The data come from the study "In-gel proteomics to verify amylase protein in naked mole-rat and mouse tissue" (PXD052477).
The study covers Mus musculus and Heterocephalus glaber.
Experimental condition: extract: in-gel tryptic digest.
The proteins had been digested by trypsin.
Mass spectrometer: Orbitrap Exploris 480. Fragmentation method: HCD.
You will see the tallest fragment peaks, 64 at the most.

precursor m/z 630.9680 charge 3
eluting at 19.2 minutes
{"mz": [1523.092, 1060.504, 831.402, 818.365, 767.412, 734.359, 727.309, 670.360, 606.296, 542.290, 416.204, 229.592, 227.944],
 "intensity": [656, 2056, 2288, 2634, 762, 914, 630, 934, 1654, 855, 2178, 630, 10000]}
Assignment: TTTRDQDLEPGAPSM[Oxidation]GAK
Estimated probability: 60%
Peak assignments:
mz,ion
416.204,y9(2+)
606.296,y6
734.359,y8
767.412,y9-CH4SO
818.365,b7
831.402,y9
1060.504,b9